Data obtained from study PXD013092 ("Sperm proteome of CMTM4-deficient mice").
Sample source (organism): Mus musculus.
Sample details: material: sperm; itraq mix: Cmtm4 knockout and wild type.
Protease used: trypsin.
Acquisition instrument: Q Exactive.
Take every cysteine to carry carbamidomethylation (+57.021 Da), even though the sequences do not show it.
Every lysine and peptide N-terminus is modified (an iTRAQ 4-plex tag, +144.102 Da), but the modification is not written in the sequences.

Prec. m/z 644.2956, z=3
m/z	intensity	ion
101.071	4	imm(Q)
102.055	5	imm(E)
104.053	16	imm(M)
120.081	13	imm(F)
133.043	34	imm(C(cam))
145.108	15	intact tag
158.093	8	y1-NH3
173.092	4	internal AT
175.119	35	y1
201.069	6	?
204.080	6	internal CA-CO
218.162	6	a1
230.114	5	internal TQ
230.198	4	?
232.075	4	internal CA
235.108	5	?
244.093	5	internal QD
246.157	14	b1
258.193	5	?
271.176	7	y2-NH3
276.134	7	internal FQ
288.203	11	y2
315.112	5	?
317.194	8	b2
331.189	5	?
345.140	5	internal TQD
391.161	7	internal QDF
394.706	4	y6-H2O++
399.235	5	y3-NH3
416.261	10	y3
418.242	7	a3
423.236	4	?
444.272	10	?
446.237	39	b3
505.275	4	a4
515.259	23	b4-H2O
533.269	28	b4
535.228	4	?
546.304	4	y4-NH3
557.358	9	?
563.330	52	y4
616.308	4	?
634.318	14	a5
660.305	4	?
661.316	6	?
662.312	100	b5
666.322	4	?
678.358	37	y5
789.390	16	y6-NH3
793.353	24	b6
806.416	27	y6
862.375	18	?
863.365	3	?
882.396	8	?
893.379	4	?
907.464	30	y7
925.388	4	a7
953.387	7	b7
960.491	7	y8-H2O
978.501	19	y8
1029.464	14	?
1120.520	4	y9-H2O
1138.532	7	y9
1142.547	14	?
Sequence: TAESEMCATQDFQLR - secure, 99%
Mods: only the fixed ones
Chemical formula: C76[13C]3H127N22[15N]O29S2
Calculated mass: 1929.8682 Da
Precursor mass error: -1.7 ppm
Intensity explained: 84%
Bond coverage: 14 of 14
Protein: Mitochondria-eating protein (Spata18, Q0P557)
Observed mass: 1929.865 Da
Order taken from the database: none